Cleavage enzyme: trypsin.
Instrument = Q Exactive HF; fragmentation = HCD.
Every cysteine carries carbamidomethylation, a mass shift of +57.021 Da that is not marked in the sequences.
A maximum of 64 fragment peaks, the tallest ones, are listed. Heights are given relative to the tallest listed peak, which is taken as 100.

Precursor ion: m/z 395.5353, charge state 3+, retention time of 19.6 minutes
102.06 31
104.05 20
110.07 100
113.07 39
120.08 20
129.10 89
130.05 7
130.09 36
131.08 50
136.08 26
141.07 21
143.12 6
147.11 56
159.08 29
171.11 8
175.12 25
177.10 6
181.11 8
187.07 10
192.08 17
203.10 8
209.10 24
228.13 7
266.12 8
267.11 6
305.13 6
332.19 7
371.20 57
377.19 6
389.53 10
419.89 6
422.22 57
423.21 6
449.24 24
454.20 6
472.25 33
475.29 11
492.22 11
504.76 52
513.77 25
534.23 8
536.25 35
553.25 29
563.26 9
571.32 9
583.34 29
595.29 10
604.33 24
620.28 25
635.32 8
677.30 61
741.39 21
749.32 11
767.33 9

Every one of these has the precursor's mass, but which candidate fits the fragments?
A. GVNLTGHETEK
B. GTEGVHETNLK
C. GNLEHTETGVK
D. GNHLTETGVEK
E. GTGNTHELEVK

B; GTEGVHETNLK. Matched b and y ion counts: 1 for A, 8 for B, 1 for C, 2 for D and 3 for E.

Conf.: confident, 99%
Peak labels: 147.11 [y1] | 475.29 [y4] | 604.33 [y5] | 741.39 [y6] | 371.20 [y6++] | 449.24 [y8++] | 513.77 [y9++] | 159.08 [b2] | 129.10 [y1-H2O] | 130.09 [y1-NH3] | 504.76 [y9-H2O++] | 141.07 [b2-H2O] | 563.26 [b6-H2O] | 454.20 [b9-H2O++] | 131.08 [a2] | 389.53 [p-H2O+++] | 187.07 [int(EG)] | 228.13 [int(NL)] | 267.11 [int(HE)] | 102.06 [imm. E] | 110.07 [imm. H]